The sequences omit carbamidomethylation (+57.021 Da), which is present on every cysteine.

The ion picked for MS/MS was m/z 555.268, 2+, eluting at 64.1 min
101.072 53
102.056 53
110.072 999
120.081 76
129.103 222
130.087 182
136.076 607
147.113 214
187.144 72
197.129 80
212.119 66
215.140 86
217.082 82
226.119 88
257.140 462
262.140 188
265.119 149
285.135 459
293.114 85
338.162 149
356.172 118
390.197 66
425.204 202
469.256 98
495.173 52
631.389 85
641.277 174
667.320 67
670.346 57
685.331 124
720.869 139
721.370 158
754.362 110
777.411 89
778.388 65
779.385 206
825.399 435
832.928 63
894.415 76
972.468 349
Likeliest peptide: HFAISEYN(+0.98)K
ID confidence: near certain
PTMs: deamidation on N8; Share of listed intensity explained: 80%; Precursor neutral mass: 1108.521 Da; Residues the ladder does not order: S5-E6
Ions assigned: 102.056: imm(E), 110.072: imm(H), 120.081: imm(F), 129.103: y1-H2O+, 130.087: y1-NH3+, 136.076: imm(Y), 147.113: y1+, 217.082: internal SE, 257.140: a2+, 262.140: y2+, 265.119: internal EY-CO, 285.135: b2+, 293.114: internal EY, 338.162: b3-H2O+, 356.172: b3+, 425.204: y3+, 469.256: b4+, 495.173: internal SEYN(+0.98), 641.277: y5+, 667.320: b6-H2O+, 685.331: b6+, 754.362: y6+, 825.399: y7+, 972.468: y8+

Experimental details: Material from Homo sapiens was analysed. Fragmentation type: HCD.